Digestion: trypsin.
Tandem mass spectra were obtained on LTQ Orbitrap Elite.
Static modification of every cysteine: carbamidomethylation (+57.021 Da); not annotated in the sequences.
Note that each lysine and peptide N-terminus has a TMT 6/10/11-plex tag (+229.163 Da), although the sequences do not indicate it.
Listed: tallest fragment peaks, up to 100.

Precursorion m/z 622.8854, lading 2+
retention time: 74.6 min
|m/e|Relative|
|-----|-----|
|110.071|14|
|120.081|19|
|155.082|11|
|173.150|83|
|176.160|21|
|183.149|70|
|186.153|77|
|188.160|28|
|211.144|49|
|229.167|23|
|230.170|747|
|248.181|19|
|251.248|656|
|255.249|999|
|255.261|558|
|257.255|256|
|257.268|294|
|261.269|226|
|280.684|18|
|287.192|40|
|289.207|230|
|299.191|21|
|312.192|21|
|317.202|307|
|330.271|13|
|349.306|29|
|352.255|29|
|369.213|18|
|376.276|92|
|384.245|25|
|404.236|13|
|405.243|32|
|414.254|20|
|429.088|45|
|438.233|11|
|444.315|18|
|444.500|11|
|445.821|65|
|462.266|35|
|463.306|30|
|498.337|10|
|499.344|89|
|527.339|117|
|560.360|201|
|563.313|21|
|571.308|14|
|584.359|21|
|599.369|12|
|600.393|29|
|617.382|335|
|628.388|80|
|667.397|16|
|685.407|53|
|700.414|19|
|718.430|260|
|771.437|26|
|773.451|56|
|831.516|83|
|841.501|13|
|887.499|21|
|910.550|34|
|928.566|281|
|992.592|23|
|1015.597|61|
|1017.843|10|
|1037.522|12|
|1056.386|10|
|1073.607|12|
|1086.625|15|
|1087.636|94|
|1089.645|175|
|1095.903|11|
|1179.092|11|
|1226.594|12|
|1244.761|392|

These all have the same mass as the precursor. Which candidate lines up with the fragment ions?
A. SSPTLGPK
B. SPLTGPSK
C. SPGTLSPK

B, sequence SPLTGPSK. Compare the matched b and y ions: 4 for A, 12 for B and 7 for C.

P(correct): 0.99
Assignments: y1 at 376.276, y2 at 463.306, y3 at 560.360, y4 at 617.382, y5 at 718.430, y6 at 831.516, y7 at 928.566, b1 at 317.202, b2 at 414.254, b3 at 527.339, b4 at 628.388, b5 at 685.407, y4-H2O at 599.369, y5-H2O at 700.414, y7-H2O at 910.550, b5-H2O at 667.397, a1 at 289.207, a3 at 499.344, a4 at 600.393, precursor at 1244.761, int PLT at 312.192, int PLTG at 369.213, whole tag at 230.170